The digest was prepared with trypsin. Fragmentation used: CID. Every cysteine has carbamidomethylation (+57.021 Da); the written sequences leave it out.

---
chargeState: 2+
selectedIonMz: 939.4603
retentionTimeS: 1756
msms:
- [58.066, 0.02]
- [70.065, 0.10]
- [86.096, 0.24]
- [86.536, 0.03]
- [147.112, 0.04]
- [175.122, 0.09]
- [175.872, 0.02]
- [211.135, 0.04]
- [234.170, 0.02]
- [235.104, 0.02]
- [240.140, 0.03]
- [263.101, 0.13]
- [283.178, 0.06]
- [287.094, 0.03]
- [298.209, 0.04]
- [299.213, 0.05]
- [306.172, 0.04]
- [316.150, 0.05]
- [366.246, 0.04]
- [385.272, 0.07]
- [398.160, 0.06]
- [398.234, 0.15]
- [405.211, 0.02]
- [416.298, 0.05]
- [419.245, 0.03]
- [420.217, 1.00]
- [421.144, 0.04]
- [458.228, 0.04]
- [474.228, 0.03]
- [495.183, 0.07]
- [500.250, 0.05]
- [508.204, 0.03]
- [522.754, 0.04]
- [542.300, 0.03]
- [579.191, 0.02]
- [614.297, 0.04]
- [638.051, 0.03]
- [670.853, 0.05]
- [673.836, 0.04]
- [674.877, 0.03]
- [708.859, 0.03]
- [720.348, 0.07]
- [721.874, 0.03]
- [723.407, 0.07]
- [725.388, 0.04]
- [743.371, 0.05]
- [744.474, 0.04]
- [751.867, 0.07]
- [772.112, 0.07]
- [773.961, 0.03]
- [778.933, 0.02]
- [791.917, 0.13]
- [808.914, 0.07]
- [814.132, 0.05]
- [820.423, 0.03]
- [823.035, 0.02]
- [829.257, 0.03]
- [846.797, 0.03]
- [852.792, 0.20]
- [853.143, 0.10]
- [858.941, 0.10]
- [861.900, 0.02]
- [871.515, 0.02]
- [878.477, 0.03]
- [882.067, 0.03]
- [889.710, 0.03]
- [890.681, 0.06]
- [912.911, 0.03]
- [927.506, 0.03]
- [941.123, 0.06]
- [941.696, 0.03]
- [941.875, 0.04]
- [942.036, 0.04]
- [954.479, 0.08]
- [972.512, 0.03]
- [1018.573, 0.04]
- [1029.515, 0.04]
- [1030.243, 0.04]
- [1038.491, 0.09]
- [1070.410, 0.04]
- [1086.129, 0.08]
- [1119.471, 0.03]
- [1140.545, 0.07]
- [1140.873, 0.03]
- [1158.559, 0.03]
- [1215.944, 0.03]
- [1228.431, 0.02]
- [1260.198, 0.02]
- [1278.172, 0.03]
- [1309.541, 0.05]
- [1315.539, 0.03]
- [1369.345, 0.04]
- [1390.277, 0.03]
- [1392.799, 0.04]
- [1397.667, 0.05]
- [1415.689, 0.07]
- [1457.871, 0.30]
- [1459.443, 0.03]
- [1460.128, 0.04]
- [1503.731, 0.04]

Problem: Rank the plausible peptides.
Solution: FDISGSLEGYMDFLKR, probability 0.99

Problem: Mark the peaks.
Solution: 86.096 -> imm L/I, 175.122 -> y1, 235.104 -> a2, 263.101 -> b2, 416.298 -> y3, 720.348 -> b7, 751.867 -> y13(2+), 954.479 -> y7-18, 972.512 -> y7, 1029.515 -> y8, 1140.545 -> y9-18, 1158.559 -> y9, 1315.539 -> b12, 1397.667 -> y12-18, 1415.689 -> y12